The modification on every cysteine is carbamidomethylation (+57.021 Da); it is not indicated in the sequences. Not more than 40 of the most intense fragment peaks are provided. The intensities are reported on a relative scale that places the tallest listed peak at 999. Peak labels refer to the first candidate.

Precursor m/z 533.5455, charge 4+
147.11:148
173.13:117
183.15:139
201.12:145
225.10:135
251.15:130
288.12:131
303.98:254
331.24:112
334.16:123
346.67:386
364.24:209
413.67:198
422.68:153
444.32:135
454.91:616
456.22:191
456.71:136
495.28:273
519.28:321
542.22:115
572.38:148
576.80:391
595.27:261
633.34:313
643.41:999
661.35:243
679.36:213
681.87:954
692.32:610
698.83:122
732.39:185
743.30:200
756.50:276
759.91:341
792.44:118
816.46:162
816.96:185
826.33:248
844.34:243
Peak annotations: 173.13 -> a2, 201.12 -> b2, 288.12 -> SEA internal, 454.91 -> y13^3, 519.28 -> y10^2, 576.80 -> y11^2, 633.34 -> y12^2, 681.87 -> y13^2, 759.91 -> y15^2, 816.46 -> y16^2, 816.96 -> y16^2+i
Proposed sequence: LSEAVLGVPLDGGDRHGAVLR 90%
PTMs: none
Calculated mass: 2130.1546 Da
Precursor mass error: -0.8 ppm
Intensity explained: 35%
Backbone bonds with an ion: 7 of 20
Taxon: Bos taurus
Stretches of unproven order: L1-S2, E3-V5, G7-V8, G12-R21
Probable co-eluting peptide: SHDTTSNTLAQLLAK (3+), giving 147.11 -> y1, 225.10 -> b2, 331.24 -> y3, 444.32 -> y4, 542.22 -> b5, 572.38 -> y5, 643.41 -> y6, 743.30 -> b7, 756.50 -> y7, 844.34 -> b8

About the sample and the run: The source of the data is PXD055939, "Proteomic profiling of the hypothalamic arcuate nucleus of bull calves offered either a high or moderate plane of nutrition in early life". organism=Bos taurus. Sample conditions: material: hypothalamic arcuate nucleus. Digestion protease: trypsin. For these measurements the instrument was Q Exactive HF and fragmentation was done by HCD.